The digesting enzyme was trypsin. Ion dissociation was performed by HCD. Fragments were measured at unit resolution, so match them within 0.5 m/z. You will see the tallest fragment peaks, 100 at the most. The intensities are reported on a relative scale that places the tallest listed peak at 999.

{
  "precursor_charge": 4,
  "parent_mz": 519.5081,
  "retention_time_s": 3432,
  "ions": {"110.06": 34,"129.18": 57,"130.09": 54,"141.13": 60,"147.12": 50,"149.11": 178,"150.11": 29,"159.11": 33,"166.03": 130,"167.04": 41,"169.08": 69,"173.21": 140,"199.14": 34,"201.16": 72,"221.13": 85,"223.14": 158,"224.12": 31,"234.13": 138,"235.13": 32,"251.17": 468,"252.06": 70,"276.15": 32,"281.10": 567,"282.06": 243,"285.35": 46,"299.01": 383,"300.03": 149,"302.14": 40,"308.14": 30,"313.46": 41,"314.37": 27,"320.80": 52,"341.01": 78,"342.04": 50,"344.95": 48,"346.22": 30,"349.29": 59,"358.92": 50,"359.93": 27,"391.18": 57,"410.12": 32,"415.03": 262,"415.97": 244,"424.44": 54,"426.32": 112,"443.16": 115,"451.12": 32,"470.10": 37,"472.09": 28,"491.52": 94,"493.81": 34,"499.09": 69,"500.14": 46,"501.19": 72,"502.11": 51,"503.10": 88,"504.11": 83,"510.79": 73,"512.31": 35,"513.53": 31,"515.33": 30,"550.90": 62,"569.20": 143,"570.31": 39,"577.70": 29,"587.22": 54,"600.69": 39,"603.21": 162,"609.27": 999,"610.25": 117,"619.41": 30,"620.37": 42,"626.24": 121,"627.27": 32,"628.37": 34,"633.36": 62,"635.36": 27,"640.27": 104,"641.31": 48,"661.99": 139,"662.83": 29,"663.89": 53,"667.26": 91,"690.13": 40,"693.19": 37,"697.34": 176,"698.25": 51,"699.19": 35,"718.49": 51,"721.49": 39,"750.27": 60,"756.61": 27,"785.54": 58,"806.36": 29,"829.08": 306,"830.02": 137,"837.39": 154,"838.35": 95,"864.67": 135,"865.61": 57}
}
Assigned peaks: none made
Top hit: not identified